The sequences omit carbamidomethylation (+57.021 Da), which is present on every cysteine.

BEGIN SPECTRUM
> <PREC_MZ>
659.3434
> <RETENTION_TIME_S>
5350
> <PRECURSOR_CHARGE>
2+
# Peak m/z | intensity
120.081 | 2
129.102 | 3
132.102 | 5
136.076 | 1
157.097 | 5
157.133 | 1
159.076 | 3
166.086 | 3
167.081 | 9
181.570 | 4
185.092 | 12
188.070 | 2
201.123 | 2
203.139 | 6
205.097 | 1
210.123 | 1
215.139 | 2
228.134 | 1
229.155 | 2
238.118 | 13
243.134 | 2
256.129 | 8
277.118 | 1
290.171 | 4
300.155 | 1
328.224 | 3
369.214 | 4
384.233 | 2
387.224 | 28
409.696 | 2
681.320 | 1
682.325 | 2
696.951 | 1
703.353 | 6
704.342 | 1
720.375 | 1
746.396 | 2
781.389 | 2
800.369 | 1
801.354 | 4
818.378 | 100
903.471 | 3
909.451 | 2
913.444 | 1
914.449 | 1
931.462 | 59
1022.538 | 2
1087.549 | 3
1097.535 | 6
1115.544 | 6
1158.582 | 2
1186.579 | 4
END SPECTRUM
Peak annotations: Imm-F 120.081 | y1 132.102 | int PS-CO 157.097 | int SA 159.076 | int PS-H2O 167.081 | int PS 185.092 | y2 203.139 | int FG 205.097 | int LN 228.134 | int PSA-H2O 238.118 | int PSA 256.129 | y3 290.171 | y4-H2O 369.214 | b3 384.233 | y4 387.224 | b7^2 409.696 | b6 703.353 | b7-H2O 800.369 | b7-NH3 801.354 | b7 818.378 | a8 903.471 | b8-H2O 913.444 | b8-H2O iso1 914.449 | b8 931.462 | a10 1087.549 | b10-H2O 1097.535 | b10 1115.544 | a11 1158.582 | b11 1186.579
Suggested sequence: RLNFGDDIPSAL
Probability correct: 0.99
Mods: none | Formula: C58H92N16O19 | Precursor mass error: -0.2 ppm | Intensity explained: 87% | Backbone bonds with an ion: 7 of 11 | Source protein: E3 ubiquitin-protein ligase CHIP (STUB1, Q9UNE7) | Location: 128-139 | Protein's organism: Homo sapiens | Neutral mass: 1316.672 Da | Residues whose order the peaks leave open: R1-N3, F4-D6

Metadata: Organism: Homo sapiens. The peptides come from proteins digested with chymotrypsin. The mass spectrometer used was Orbitrap Eclipse, with HCD as the fragmentation method.